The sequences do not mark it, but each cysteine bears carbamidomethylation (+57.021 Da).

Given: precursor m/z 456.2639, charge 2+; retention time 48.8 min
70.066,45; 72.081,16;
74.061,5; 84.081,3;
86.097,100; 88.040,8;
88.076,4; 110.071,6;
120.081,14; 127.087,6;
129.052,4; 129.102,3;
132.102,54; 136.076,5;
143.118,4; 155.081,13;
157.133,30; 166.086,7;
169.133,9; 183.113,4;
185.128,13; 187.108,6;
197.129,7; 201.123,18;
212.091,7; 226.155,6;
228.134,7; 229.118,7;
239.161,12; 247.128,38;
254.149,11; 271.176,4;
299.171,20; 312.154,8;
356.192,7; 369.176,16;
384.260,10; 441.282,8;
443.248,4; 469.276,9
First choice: ALGGIGPVDL
Est. probability: 99%
Could also be: none found
Elemental formula: C41H70N10O13
Monoisotopic mass: 910.5124 Da
Precursor mass error: +0.9 ppm
Cleavages seen: 5 of 9
Neutral mass: 910.513 Da
Peptide ends: one end was not made by the enzyme
Ions assigned:
y1	132.102
y2	247.128
y4	443.248
b2	185.128
b4	299.171
b6	469.276
y2-H2O	229.118
a2	157.133
a4	271.176
a6	441.282
internal GP-CO	127.087
internal GP	155.081
internal PV-CO	169.133
internal PV	197.129
internal LGG	228.134
internal GPV	254.149
internal PVD	312.154
internal GPVD	369.176
immonium P	70.066
immonium V	72.081
immonium L/I	86.097
immonium D	88.040

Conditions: For digestion, trypsin was used. How were the ions fragmented? By HCD.